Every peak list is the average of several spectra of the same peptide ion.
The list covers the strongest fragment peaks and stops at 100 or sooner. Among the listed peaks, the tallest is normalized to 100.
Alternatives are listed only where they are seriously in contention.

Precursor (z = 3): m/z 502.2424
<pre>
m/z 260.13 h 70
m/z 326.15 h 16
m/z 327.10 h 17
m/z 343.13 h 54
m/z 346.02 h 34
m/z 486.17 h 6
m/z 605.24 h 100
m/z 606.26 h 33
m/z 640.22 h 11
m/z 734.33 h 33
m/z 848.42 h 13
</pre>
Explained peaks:
  260.13 y2
  326.15 b3-NH3
  343.13 b3
  486.17 b9-NH3^2+
  605.24 y5
  606.26 y5 M+1
  640.22 b6-NH3
  734.33 y6
  848.42 y7
Best match: DKVAQDNESEELK
P(correct): 90%
Modifications: none | Monoisotopic mass: 1503.7053 Da | Share of listed intensity explained: 87% | Backbone bonds with an ion: 5 of 12 | Residues whose order the peaks leave open: D1-V3, A4-D6, S9-E11, L12-K13

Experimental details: Derived from Zea mays. Fragmentation = HCD. Fragment tolerance: 0.5 m/z.